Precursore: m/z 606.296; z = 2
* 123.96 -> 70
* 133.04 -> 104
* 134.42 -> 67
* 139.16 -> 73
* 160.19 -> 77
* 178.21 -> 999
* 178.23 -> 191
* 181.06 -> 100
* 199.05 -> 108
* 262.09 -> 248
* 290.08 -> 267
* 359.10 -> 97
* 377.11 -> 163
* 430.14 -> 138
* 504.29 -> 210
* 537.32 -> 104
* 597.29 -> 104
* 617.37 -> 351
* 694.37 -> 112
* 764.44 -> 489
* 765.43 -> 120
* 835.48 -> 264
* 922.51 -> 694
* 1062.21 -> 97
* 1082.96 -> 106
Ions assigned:
y3 504.29
y4 617.37
y5 764.44
y6 835.48
y7 922.51
b2 290.08
b3 377.11
b3-H2O 359.10
b4-H2O 430.14
a1 133.04
a2 262.09
precursor-H2O^2+ 597.29
Putative peptide: C[+57.0215]ESAFLSK[+114.0429]R
Certainty: secure
Mods: carbamidomethylation on C1 and a diglycine remnant of ubiquitin on K8 | Chemical formula: C50H82N16O17S | Calculated monoisotopic mass: 1210.5765 Da | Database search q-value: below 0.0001 | Protein: Large ribosomal subunit protein eL24 (RPL24, P83731) | Residues whose order the peaks leave open: C1-E2, S7-R9

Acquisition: The sample comes from Homo sapiens. Protein digestion was performed with trypsin. Setup: Orbitrap Fusion Lumos, HCD.